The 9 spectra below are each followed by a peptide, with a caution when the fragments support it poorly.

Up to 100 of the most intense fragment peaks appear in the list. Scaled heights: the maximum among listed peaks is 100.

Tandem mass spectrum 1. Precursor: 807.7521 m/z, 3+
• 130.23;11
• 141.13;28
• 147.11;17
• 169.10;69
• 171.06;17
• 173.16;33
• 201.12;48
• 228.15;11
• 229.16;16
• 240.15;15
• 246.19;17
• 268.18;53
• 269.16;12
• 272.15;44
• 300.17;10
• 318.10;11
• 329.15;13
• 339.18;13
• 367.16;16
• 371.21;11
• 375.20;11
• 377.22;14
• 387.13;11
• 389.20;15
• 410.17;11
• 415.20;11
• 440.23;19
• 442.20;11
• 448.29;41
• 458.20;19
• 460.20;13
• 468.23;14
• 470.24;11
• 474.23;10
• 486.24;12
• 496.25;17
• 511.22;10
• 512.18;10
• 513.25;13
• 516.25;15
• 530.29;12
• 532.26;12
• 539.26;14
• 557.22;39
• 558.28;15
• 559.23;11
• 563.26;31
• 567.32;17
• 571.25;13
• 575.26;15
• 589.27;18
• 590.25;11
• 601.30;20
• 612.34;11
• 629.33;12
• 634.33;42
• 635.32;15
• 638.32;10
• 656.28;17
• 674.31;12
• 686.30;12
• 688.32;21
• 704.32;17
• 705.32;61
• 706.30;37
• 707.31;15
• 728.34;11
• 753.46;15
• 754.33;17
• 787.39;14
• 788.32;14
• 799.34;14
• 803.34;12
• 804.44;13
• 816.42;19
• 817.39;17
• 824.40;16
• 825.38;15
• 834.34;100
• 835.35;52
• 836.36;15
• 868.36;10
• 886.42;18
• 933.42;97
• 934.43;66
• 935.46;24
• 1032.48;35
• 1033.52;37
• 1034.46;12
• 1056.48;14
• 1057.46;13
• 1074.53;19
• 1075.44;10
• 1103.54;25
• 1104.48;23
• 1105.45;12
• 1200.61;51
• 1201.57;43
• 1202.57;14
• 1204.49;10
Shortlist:
#1 SIAVGM(ox)VETLGFPAVVEAADAMVK	99%
Calculated mass: 2420.2331 Da
From protein: Carboxysome shell protein CcmK (ccmK, Q10XY1)
Protein positions: 2-25
Fragment matches:
mz,ion
834.34,y8
933.42,y9
934.43,y9 isotope
705.32,y7
835.35,y8 isotope
1200.61,y12
201.12,b2
272.15,b3
1201.57,y12 isotope
634.33,y6
448.29,y4
557.22,b6-H2O
1032.48,y10
173.16,a2
563.26,y5
1103.54,y11
688.32,y7-NH3
601.30,y12²⁺
816.42,y8-H2O
1074.53,b11
886.42,b9-H2O
656.28,b7-H2O
246.19,y2
147.11,y1
229.16,y2-NH3
635.32,y6 isotope
558.28,b6-H2O isotope
575.26,b6
377.22,y3
1056.48,b11-H2O
674.31,b7 or y13²⁺
803.34,b8
410.17,b5-H2O
228.15,y2-H2O
371.21,b4

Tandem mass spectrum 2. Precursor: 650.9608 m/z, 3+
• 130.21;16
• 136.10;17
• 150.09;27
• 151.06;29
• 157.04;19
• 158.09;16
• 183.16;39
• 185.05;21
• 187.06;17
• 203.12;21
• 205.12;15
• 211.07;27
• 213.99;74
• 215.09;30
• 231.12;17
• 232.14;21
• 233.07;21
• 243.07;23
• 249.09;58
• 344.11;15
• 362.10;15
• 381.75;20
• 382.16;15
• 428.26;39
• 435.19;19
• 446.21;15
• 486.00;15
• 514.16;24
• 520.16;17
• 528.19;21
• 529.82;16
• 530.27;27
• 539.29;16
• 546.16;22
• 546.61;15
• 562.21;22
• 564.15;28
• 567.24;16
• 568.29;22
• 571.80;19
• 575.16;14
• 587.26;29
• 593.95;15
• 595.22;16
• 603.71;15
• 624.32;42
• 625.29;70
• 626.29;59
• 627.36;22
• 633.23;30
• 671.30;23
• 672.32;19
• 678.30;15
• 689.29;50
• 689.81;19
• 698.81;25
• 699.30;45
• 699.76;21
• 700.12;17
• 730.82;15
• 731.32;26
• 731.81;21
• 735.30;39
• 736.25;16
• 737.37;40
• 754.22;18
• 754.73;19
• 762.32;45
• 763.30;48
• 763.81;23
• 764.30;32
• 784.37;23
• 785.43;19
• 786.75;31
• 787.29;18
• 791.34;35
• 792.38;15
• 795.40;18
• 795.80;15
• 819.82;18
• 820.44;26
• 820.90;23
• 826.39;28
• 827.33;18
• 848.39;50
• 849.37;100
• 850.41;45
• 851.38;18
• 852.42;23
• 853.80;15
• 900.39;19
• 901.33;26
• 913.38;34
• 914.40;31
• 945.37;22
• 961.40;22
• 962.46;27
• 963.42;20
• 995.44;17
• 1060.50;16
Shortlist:
#1 TM(ox)IEGFDDISHGGM(ox)PVGR	99%
Calculated mass: 1949.8611 Da
From protein: Circadian clock oscillator protein KaiC (kaiC, Q10Y24)
Protein positions: 23-40
Fragment matches:
mz,ion
249.09,b2
689.29,y7
762.32,b14²⁺
428.26,y4
913.38,y9
826.39,y8
671.30,y7-H2O
232.14,y2
827.33,y8 isotope
795.40,y15²⁺
362.10,b3
730.82,y14²⁺
344.11,b3-H2O
575.16,y5

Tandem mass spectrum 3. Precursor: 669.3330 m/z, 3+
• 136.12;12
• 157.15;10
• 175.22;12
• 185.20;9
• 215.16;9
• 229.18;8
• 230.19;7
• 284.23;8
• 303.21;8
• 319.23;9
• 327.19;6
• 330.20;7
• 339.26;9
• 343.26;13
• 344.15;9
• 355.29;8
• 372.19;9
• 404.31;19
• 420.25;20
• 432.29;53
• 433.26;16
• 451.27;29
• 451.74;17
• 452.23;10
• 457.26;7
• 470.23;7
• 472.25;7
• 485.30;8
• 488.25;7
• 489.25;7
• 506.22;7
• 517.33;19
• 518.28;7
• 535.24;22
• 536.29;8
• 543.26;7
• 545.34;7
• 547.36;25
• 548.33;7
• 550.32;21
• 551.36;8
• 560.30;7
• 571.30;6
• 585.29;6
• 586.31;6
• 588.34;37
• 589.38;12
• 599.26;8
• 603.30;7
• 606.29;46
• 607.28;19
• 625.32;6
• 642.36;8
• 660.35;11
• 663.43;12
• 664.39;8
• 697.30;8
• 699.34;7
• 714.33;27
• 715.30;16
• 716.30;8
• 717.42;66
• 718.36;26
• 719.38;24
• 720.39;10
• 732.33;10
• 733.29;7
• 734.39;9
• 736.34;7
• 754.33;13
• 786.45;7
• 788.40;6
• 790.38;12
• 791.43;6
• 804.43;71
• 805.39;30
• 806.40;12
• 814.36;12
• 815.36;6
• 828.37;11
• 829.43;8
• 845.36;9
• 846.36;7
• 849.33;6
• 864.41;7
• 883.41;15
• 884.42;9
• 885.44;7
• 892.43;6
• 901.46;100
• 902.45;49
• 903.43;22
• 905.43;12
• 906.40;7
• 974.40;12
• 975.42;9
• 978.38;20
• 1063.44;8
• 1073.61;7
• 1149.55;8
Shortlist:
#1 FLNNAVEVDVDAIADSTGR	98%
Calculated mass: 2004.9752 Da
From protein: Carbamoyl phosphate synthase large chain (carB, Q110M4)
Protein positions: 759-777
Fragment matches:
mz,ion
606.29,y6
588.34,y6-H2O
535.24,y5
420.25,y4
607.28,y6 isotope
517.33,y5-H2O
790.38,y8
589.38,y6-H2O isotope
663.43,p-H2O³⁺
905.43,y9
175.22,y1
828.37,b16-H2O²⁺
157.15,y1-H2O
215.16,y2-NH3
642.36,b6-NH3
536.29,y5 isotope
472.25,b4-NH3
736.34,b14²⁺
489.25,b4
906.40,y9 isotope
543.26,b5-NH3
791.43,y8 isotope
788.40,b7

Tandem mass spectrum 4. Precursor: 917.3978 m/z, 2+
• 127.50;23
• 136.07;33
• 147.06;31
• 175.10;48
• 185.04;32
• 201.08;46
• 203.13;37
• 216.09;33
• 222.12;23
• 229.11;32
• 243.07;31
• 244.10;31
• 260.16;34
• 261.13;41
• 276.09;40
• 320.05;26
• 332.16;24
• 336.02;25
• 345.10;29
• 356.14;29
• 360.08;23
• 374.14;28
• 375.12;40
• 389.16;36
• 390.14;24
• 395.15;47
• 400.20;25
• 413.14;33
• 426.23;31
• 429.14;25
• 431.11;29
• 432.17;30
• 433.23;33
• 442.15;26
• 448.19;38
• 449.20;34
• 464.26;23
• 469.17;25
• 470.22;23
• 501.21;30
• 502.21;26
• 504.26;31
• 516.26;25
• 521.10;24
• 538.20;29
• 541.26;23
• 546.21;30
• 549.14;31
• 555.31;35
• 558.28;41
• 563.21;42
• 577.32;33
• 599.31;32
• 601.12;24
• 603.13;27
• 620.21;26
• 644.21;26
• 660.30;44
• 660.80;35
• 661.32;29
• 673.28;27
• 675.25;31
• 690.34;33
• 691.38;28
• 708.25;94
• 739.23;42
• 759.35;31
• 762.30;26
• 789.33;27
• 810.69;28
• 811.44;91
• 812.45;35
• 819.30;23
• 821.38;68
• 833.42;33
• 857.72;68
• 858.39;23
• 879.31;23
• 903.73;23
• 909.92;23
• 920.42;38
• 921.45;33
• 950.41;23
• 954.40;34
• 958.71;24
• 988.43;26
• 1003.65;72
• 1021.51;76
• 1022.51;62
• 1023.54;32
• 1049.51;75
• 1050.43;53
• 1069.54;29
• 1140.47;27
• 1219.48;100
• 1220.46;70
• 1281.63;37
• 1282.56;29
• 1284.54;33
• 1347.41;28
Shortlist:
#1 AMGYDSC(cam)PMIGFDIEK	90%
Calculated mass: 1832.7783 Da
From protein: Nitroreductase (Tery_2657, Q111H3)
Protein positions: 141-156
Fragment matches:
mz,ion
708.25,y6
1049.51,y9
821.38,y7
1050.43,y9 isotope
175.10,a2
276.09,y2
203.13,b2
389.16,y3
260.16,b3
136.07,imm(Y)
185.04,b2-H2O
504.26,y4
147.06,y1
538.20,b5

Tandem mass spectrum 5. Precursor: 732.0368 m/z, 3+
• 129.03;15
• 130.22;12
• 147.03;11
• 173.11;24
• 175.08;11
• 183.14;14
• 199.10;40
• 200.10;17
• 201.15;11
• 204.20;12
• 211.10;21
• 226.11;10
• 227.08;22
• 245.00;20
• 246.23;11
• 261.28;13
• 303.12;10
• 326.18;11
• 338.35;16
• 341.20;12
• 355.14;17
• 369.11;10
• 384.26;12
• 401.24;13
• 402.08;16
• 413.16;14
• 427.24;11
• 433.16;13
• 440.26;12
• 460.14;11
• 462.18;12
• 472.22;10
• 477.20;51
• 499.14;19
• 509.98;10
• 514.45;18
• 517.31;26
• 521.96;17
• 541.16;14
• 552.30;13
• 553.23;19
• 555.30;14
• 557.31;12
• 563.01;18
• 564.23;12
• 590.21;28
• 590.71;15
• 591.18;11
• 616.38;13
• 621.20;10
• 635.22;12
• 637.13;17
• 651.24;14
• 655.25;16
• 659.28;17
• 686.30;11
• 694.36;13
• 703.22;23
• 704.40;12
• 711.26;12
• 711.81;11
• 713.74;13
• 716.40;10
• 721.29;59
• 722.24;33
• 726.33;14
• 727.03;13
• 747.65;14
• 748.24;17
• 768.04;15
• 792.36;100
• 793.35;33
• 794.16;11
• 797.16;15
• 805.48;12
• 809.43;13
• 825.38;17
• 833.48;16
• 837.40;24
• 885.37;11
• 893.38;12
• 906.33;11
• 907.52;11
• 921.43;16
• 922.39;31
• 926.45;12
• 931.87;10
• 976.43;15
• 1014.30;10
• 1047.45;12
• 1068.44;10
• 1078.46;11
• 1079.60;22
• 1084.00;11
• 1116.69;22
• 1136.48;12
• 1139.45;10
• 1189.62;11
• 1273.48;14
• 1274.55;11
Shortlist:
#1 VGIYMPM(ox)IPEAAIAMLAC(cam)AR	75%
#2 VGIYM(ox)PMIPEAAIAMLAC(cam)AR	20%
The doubt is over which residue is modified.
From protein: Acetyl-coenzyme A synthetase (acsA, Q112I3)
Protein positions: 142-161
Fragment matches (best match):
mz,ion
792.36,y7
721.29,y6
477.20,y4
722.24,y6 isotope
793.35,y7 isotope
590.21,y5
921.43,b8
976.43,y9
129.03,a2
726.33,p-H2O³⁺
1273.48,y12
433.16,b4
1047.45,y10
175.08,y1
1274.55,y12 isotope

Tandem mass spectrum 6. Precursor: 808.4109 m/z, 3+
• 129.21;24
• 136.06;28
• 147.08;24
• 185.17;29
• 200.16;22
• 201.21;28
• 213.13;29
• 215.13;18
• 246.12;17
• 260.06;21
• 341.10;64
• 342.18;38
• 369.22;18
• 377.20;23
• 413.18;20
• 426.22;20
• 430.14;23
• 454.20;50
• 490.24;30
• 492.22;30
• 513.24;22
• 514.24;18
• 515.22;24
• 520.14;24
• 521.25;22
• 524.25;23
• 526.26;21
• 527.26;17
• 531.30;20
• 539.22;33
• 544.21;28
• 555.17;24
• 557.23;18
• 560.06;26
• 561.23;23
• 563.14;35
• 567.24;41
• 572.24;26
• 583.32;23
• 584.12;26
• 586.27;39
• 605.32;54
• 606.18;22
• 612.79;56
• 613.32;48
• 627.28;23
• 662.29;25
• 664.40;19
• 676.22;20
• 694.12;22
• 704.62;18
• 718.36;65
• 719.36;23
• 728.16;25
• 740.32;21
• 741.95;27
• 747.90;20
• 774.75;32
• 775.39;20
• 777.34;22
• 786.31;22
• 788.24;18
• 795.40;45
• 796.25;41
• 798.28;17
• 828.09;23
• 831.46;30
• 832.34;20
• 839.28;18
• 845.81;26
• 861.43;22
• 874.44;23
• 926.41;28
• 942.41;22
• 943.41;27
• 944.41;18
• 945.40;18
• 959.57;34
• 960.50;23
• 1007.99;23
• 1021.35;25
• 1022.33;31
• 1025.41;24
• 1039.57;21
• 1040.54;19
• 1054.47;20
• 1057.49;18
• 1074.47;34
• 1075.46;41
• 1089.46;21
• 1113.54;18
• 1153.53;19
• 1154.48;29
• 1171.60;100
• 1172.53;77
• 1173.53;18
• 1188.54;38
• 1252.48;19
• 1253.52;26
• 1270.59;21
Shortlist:
#1 AKDYM(ox)DKGDLVPDQLILDMVK	99%
Calculated mass: 2422.2124 Da
From protein: Adenylate kinase (adk, Q110C6)
Protein positions: 50-70
Fragment matches:
mz,ion
1171.60,y10
1172.53,y10 isotope
718.36,y6
605.32,y5
586.27,y10²⁺
1074.47,y9
959.57,y8
831.46,y7
492.22,y4
136.06,imm(Y)
147.08,y1
377.20,y3
719.36,y6 isotope
960.50,y8 isotope
606.18,y5 isotope
200.16,b2
740.32,b6
1089.46,b19²⁺
1270.59,y11
832.34,y7 isotope
1252.48,b11
1153.53,b10
1057.49,y9-NH3
246.12,y2

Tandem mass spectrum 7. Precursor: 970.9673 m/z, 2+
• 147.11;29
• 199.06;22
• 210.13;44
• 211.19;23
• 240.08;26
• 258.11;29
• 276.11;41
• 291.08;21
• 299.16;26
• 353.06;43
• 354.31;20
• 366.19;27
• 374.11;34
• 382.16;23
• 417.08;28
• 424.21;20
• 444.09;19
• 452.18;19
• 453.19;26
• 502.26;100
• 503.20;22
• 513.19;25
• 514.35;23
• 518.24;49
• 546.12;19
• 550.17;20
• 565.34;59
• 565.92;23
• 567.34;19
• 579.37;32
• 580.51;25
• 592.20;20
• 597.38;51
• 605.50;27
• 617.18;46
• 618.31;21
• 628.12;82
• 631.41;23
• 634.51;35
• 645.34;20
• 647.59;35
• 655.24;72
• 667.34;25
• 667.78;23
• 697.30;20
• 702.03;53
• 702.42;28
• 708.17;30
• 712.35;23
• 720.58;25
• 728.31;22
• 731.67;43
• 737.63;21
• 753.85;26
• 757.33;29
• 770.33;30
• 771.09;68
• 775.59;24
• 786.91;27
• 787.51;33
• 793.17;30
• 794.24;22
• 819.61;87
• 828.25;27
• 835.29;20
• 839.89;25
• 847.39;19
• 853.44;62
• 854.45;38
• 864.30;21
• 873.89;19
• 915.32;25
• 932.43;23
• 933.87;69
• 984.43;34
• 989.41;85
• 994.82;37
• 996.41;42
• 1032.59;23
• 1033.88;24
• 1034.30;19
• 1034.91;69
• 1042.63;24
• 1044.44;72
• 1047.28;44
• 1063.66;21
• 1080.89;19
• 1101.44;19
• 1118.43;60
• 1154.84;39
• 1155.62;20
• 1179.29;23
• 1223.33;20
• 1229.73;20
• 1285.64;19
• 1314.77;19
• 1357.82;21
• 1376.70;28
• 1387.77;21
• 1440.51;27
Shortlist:
#1 NTHVIM(ox)GEVVDIDPEEK	99%
Calculated mass: 1939.9197 Da
From protein: NADH:ubiquinone reductase (non-electrogenic) (Tery_2062, Q113M1)
Protein positions: 82-98
Fragment matches:
mz,ion
502.26,y4
565.34,b5
617.18,y5
353.06,b3
276.11,y2
147.11,y1
258.11,y2-H2O
1376.70,y12
828.25,y7-NH3
712.35,b6
503.20,y4 isotope
199.06,b2-NH3
618.31,y5 isotope
424.21,a4
1229.73,y11
452.18,b4

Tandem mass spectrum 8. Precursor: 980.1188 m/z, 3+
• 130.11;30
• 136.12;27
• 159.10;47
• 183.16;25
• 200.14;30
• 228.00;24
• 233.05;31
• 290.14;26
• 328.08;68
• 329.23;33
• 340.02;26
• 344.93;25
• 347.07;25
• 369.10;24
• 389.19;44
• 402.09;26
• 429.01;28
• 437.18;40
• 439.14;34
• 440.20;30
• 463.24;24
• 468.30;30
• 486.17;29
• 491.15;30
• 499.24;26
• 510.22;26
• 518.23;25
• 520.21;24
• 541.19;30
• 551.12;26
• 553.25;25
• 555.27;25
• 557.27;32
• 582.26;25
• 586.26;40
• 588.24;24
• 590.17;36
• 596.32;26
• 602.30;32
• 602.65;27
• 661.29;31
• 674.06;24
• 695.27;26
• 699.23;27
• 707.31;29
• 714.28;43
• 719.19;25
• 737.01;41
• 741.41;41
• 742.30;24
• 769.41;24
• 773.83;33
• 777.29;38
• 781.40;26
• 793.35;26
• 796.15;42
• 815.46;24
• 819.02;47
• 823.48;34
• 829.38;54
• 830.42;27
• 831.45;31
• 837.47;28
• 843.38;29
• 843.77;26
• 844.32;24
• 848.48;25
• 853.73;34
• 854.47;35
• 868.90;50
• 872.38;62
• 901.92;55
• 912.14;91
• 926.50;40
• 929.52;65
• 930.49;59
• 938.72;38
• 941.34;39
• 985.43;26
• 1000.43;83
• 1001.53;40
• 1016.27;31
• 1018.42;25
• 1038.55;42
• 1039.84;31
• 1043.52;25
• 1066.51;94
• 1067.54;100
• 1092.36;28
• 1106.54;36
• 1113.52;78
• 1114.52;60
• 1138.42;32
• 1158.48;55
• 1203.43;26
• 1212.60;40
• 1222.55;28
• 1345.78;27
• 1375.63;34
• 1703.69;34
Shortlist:
#1 AMWMM(ox)LQQEAPDDYVIATNETHSIK	85%
#2 AMWM(ox)MLQQEAPDDYVIATNETHSIK	5%
The doubt is over which residue is modified.
Calculated mass: 2937.3347 Da
From protein: GDP-mannose 4,6-dehydratase (gmd, Q118X8)
Protein positions: 240-264
Fragment matches (best match):
mz,ion
1000.43,y9
1113.52,y10
929.52,y8
1114.52,y10 isotope
159.10,imm(W)
389.19,b3
714.28,y6
1001.53,y9 isotope
1212.60,y11
1375.63,y12
557.27,y10²⁺
1016.27,y18²⁺
843.38,y15-NH3²⁺ or y15-H2O²⁺
136.12,imm(Y)
1018.42,b8-H2O
347.07,y3
520.21,b4

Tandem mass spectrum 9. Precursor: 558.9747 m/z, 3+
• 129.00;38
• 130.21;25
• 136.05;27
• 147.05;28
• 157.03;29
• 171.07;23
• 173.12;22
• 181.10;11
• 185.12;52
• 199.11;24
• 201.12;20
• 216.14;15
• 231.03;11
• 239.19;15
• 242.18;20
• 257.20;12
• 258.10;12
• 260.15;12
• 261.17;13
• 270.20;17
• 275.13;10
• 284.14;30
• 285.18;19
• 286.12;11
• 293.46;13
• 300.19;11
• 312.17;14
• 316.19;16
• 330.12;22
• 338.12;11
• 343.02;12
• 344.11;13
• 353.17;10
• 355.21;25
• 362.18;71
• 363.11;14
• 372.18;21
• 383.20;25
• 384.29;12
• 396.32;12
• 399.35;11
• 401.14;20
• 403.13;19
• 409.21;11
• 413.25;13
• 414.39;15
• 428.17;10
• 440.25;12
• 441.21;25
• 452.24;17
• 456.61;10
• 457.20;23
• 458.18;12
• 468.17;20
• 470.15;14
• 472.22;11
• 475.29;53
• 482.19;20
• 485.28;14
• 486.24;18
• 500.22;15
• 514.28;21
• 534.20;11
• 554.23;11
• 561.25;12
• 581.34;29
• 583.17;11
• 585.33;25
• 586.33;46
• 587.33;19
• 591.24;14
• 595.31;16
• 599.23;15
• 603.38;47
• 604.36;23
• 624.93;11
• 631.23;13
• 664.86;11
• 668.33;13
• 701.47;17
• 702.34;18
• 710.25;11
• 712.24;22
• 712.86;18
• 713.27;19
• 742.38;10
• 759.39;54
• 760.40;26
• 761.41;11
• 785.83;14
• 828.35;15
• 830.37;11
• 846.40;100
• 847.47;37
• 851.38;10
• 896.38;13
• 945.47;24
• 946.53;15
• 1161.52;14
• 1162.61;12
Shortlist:
#1 IAVVMSEVSGVQISQK	99%
Calculated mass: 1673.9022 Da
From protein: UPF0367 protein Tery_1229 (Tery_1229, Q116J4)
Protein positions: 56-71
Fragment matches:
mz,ion
846.40,y8
362.18,y3
759.39,y7
475.29,y4
185.12,b2
603.38,y5
129.00,y1-H2O
847.47,y8 isotope
284.14,b3
581.34,y11²⁺
147.05,y1
760.40,y7 isotope
585.33,y5-H2O
383.20,b4
945.47,y9
604.36,y5 isotope
457.20,y4-H2O
514.28,b5
702.34,y6
946.53,y9 isotope
1161.52,y11
363.11,y3 isotope
344.11,y3-H2O
1162.61,y11 isotope
742.38,y7-NH3
275.13,y2

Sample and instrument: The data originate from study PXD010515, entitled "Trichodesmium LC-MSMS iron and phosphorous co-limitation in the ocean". Source species: Trichodesmium erythraeum IMS101. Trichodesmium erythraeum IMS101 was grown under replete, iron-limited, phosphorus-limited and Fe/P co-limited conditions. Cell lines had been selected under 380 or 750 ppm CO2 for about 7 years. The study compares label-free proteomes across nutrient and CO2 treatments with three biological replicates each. Sample details: strain: IMS101. The protease here was trypsin. Tandem mass spectra were obtained on Orbitrap Fusion. Fragment masses are of low resolution, good to about 0.5 m/z.